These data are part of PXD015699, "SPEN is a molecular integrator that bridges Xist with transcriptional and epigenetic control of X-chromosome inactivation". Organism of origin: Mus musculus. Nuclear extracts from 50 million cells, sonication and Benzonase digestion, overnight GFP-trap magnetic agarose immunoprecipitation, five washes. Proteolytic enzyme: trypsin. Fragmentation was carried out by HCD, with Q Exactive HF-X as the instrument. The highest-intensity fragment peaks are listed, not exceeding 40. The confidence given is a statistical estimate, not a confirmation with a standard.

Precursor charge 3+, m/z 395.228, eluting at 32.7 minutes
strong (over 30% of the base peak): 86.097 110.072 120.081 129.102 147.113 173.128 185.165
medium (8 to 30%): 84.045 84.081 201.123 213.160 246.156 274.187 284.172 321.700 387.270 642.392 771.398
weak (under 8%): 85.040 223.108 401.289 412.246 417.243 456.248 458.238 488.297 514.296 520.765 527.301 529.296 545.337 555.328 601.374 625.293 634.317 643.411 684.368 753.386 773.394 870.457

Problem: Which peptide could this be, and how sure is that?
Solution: LVTVSESALHK 0.99

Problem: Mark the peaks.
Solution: imm(E-H2O) 84.045, imm(K-NH3) 84.081, imm(L/I) 86.097, imm(H) 110.072, y1-H2O 129.102, y1 147.113, internal-VT-CO 173.128, a2 185.165, internal-VT 201.123, b2 213.160, y2 284.172, y5 555.328, y6 684.368, y7-H2O 753.386, y7 771.398, y8 870.457

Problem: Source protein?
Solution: Breast cancer type 2 susceptibility protein homolog (Brca2, P97929), residues 2018 to 2028.